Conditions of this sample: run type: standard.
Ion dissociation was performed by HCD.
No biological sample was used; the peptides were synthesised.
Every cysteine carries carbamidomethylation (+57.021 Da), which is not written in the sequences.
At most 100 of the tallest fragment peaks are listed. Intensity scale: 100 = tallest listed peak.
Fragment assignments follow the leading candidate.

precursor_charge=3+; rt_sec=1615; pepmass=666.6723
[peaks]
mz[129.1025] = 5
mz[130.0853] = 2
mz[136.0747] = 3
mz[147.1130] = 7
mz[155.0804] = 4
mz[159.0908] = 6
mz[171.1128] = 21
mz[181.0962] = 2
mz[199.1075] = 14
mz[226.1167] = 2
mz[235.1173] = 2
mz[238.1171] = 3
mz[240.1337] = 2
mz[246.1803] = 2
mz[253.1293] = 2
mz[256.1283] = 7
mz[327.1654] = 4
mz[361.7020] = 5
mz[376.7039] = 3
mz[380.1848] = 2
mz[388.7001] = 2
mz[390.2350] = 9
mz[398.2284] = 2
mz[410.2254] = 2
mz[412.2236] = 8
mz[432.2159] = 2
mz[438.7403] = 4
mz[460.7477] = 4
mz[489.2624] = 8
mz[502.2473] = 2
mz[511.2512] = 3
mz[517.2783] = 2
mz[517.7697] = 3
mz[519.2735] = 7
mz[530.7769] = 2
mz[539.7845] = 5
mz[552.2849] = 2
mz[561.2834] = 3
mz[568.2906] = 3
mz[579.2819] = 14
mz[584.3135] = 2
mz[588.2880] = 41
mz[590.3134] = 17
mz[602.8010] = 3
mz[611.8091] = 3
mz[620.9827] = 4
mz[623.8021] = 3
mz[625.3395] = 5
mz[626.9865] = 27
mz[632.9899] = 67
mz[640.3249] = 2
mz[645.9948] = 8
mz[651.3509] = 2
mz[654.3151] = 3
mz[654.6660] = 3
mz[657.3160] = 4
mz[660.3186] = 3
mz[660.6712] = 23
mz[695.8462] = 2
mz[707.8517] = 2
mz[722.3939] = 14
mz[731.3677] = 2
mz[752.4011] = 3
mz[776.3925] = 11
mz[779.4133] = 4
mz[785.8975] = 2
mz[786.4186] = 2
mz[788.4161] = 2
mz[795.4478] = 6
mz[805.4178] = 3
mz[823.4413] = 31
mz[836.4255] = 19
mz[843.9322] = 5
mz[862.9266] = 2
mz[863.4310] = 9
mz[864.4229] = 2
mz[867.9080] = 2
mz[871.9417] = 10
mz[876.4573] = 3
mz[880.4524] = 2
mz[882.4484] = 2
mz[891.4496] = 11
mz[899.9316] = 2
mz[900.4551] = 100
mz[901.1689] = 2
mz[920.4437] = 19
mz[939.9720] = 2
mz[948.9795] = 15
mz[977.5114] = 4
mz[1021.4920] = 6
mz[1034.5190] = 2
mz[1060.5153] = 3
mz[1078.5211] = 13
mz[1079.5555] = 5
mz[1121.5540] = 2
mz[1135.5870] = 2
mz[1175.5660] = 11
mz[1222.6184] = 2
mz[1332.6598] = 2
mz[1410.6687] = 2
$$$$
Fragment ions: 129.1025 is y(1)-18 | 130.0853 is y(1)-17 | 147.1130 is y(1) | 155.0804 is int PG | 159.0908 is W immonium | 171.1128 is a(2) | 181.0962 is b(2)-18 | 199.1075 is b(2) | 226.1167 is int PGA | 238.1171 is b(3)-18 | 240.1337 is int PAA | 246.1803 is y(2) | 256.1283 is b(3) | 327.1654 is b(4) | 376.7039 is b(8)^2 | 380.1848 is y(7)-17^2 | 388.7001 is y(7)^2 | 390.2350 is y(4) | 412.2236 is b(9)^2 | 432.2159 is y(8)^2 | 460.7477 is b(10)^2 | 489.2624 is b(11)^2 | 502.2473 is y(5)-17 | 511.2512 is y(10)^2 | 519.2735 is y(5) | 530.7769 is b(12)-18^2 | 539.7845 is b(12)^2 | 568.2906 is b(13)^2 | 579.2819 is y(12)-18^2 | 584.3135 is b(6) | 588.2880 is y(12)^2 | 590.3134 is y(6) | 602.8010 is b(14)-18^2 | 611.8091 is b(14)^2 | 623.8021 is y(13)^2 | 632.9899 is y(20)^3 | 660.6712 is p-18^3 | 695.8462 is b(15)-18^2 | 707.8517 is y(15)^2 | 731.3677 is b(16)-18^2 | 752.4011 is b(8) | 776.3925 is y(7) | 785.8975 is y(16)^2 | 795.4478 is a(9) | 823.4413 is b(9) | 836.4255 is y(17)^2 | 862.9266 is y(18)-18^2 | 863.4310 is y(8) | 867.9080 is b(19)-18^2 | 871.9417 is y(18)^2 | 891.4496 is y(19)-18^2 | 900.4551 is y(19)^2 | 920.4437 is y(9) | 939.9720 is y(20)-18^2 | 948.9795 is y(20)^2 | 977.5114 is b(11) | 1021.4920 is y(10) | 1060.5153 is y(11)-18 | 1078.5211 is y(11) | 1135.5870 is b(13) | 1175.5660 is y(12) | 1222.6184 is b(14)
Peptide call: TPGATRPAAPGTGSWAEGSVK 99%
Modifications: none; Molecular formula: C86H136N26O29; Measured neutral mass: 1996.995 Da